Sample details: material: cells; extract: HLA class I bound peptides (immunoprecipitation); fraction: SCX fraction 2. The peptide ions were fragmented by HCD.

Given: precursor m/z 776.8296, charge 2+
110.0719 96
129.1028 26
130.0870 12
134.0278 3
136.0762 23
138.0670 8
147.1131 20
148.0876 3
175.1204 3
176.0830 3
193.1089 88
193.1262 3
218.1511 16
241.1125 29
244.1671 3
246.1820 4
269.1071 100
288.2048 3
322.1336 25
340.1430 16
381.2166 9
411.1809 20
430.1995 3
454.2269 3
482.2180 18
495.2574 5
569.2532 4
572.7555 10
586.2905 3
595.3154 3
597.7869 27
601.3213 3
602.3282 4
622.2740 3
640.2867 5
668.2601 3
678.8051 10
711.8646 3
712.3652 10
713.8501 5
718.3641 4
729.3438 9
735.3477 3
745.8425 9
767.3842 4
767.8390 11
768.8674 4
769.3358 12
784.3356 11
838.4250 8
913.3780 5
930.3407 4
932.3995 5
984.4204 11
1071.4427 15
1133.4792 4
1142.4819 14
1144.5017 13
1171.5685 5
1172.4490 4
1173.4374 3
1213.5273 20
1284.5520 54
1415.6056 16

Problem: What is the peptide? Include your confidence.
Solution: HMAAASAEC(cam)Q(deam)NYAK, probability 0.95

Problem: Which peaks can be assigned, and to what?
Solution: b2 = 269.1071; Imm-H = 110.0719; y12 = 1284.5520; a2 = 241.1125; y1-H2O = 129.1028; b3-H2O = 322.1336; Imm-Y = 136.0762; y11 = 1213.5273; b4 = 411.1809; y1 = 147.1131; b5 = 482.2180; b3 = 340.1430; y2 = 218.1511; y13 = 1415.6056; y9 = 1071.4427; y10 = 1142.4819; b8 = 769.3358; y1-NH3 = 130.0870; y6 = 784.3356; prec-H2O++ = 767.8390; y8 = 984.4204; y3 = 381.2166; b7 = 640.2867; y7 = 913.3780; y4 = 495.2574; b6 = 569.2532; b11 = 1172.4490; a5 = 454.2269; b12++ = 668.2601; b7-H2O = 622.2740